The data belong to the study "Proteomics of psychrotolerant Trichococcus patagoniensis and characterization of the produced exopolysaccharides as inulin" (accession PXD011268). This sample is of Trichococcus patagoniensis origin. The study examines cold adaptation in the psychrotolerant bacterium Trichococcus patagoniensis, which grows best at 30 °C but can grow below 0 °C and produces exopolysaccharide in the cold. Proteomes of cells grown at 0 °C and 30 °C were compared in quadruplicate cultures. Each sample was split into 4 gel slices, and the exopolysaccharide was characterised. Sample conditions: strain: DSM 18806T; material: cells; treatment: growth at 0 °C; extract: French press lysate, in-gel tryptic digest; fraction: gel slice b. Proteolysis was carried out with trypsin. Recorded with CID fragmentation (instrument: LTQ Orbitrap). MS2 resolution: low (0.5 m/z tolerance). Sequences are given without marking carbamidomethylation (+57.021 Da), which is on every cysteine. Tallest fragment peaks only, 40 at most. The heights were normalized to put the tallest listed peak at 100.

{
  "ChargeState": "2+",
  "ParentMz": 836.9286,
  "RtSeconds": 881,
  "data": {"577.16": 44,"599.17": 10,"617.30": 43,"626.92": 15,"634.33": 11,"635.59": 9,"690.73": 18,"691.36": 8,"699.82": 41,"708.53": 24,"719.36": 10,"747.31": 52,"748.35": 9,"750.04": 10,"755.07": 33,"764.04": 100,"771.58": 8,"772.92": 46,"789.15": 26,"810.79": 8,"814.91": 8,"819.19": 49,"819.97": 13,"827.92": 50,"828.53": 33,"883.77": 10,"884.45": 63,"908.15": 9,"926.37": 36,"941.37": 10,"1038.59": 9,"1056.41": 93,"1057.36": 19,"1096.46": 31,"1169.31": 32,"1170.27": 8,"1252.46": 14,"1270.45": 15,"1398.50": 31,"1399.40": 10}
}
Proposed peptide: GYRAEGIHGDLTQQK - confident
Modifications: none; Calculated monoisotopic mass: 1671.8329 Da; Mass error: +5.8 ppm; Explained intensity: 64%; Protein match: DEAD-box ATP-dependent RNA helicase CshA (cshA, A0A2T5IF61); Location: 263-277; Measured neutral mass: 1671.843 Da; Order not fixed by the main ion series: G1-E5, L11-T12
Fragment matches: b5 (577.16); y5-18 (599.17); y5 (617.30); b6 (634.33); b13^2+ (699.82); b7 (747.31); b7 M+1 (748.35); b14^2+ (764.04); precursor-18^2+ (827.92); b8 (884.45); y8 (926.37); b9 (941.37); b10 (1056.41); b10 M+1 (1057.36); y10 (1096.46); b12-18 (1252.46); b12 (1270.45); b13 (1398.50); b13 M+1 (1399.40)